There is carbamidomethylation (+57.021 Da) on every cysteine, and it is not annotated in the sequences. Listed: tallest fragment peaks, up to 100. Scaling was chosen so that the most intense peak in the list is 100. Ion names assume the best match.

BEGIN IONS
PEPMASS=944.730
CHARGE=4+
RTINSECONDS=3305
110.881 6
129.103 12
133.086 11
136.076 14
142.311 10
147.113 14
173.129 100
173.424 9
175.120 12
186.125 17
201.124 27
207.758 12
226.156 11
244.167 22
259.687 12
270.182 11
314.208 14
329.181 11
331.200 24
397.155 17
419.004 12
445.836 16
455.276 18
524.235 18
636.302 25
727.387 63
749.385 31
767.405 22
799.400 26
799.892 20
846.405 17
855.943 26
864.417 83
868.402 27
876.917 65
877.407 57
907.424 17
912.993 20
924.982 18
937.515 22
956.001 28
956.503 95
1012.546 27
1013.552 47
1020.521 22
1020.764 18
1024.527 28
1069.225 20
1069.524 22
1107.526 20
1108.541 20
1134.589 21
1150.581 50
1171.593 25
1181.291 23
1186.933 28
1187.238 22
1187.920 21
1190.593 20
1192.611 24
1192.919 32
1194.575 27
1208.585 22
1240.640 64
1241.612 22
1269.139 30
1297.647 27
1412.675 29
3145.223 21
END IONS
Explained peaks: y1+ = 147.113, y2+ = 244.167, y3+ = 331.200, y6+ = 636.302, y7+ = 749.385, y8+ = 864.417, y10+ = 1020.521, y11+ = 1107.526, y12+ = 1194.575, y14+ = 1412.675, y16++ = 799.400, y17++ = 855.943, y19++ = 956.001, y20++ = 1012.546, y31+++ = 1069.225, y34+++ = 1192.611, b2+ = 201.124, b3+ = 329.181, b6+ = 727.387, b8+ = 937.515, b11+ = 1240.640, b12+ = 1297.647, b16++ = 876.917, y1-H2O+ = 129.103, y2-H2O+ = 226.156, y8-H2O+ = 846.405, y10-CH4SO+ = 956.503, y16-CH4SO++ = 767.405, b16-NH3++ = 868.402, a2+ = 173.129, internal GK = 186.125, internal LSI = 314.208
Matches:
1. SLQNQRPLSESGPDNELSILGKAFSSGVDLSM[Oxidation]ASPK: confident
Modified residues: oxidation on M32
Formula: C160H263N45O58S
Calculated mass: 3774.8734 Da
Share of listed intensity explained: 57%
Organism: Homo sapiens
Observed mass: 3774.891 Da

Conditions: Biological source: Homo sapiens. Proteins were subjected to digestion with trypsin. Fragmentation = HCD.